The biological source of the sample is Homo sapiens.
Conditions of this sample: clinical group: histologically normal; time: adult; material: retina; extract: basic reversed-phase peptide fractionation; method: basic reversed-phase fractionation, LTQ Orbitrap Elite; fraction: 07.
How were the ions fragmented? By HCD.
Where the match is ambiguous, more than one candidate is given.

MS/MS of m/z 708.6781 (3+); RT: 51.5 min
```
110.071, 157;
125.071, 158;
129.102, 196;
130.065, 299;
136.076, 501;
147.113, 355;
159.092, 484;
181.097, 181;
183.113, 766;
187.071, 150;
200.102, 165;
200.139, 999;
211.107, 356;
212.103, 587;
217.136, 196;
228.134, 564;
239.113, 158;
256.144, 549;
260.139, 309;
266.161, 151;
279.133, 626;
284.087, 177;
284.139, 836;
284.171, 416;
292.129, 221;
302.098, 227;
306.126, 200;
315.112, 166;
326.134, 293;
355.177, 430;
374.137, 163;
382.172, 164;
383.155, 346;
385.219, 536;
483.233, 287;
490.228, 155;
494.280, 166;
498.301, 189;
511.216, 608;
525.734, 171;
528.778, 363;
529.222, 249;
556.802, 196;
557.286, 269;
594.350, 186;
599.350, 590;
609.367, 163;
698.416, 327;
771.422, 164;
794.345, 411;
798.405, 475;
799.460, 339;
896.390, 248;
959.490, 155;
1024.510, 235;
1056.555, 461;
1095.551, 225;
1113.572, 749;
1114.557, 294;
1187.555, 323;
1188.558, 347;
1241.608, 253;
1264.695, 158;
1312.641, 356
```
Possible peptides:
1. QVDGEPWAQGPC[+57.0215]TVTITHK, 99%
PTMs: carbamidomethylation on C12; Elemental formula: C92H142N26O30S; Monoisotopic mass: 2123.0106 Da; Mass error: +0.9 ppm; Matched intensity: 65%; Backbone bonds with an ion: 13 of 18; Organism: Homo sapiens; Stretches of unproven order: Q1-V2, D3-E5, P6-A8
Ion assignments:
200.139 → a(2)
284.139 → int PW
1113.572 → y(10)
511.216 → b(5)-H2O
599.350 → y(5)
228.134 → b(2)
256.144 → int PW-CO
385.219 → y(3)
159.092 → W immonium
798.405 → y(14)++
1056.555 → y(9)
355.177 → int PWA
284.171 → y(2)
794.345 → b(7)-H2O
528.778 → y(9)++
211.107 → b(2)-NH3
147.113 → y(1)
383.155 → b(4)-NH3
799.460 → y(7)
698.416 → y(6)
326.134 → b(3)-NH3
483.233 → int PWAQ
557.286 → y(10)++
1241.608 → y(11)
529.222 → b(5)
302.098 → int DGE
1095.551 → y(10)-H2O
129.102 → y(1)-H2O
498.301 → y(4)
284.087 → int DGE-H2O
315.112 → int GPC[+57.0215]
200.102 → int AQ
382.172 → b(4)-H2O
239.113 → int TH
110.071 → H immonium
959.490 → y(8)
266.161 → y(2)-H2O
187.071 → int GE